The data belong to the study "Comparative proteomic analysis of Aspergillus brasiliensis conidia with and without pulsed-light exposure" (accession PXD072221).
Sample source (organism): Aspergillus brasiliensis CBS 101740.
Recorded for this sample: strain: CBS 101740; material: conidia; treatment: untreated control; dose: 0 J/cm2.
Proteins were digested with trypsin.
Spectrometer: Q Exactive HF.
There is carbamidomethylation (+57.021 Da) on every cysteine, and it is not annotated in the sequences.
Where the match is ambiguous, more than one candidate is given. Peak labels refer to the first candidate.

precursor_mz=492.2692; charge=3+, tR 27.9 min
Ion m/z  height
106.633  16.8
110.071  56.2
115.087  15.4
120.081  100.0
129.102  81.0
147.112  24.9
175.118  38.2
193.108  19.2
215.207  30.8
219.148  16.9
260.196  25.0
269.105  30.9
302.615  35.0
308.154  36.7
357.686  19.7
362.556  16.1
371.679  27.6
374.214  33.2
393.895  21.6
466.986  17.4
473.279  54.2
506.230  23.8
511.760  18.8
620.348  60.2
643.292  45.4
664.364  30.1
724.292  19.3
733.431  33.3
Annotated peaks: 175.12 = y1 +R, 374.21 = y3 +AQ, 473.28 = y4 +V, 620.35 = y5 +F, 733.43 = y6 +L, 664.36 = y11++, 506.23 = b4, 643.29 = b5 +H, 371.68 = b6++ +V, 110.07 = immonium H, 120.08 = immonium F
Peptide: FSDRHVLFVAQR (confidence 99%)
Mods: none
Formula: C67H103N21O17
Theoretical neutral mass: 1473.7841 Da
Mass error: +1.1 ppm
Matched intensity: 53%
Cleavages seen: 8 of 11
Measured neutral mass: 1473.786 Da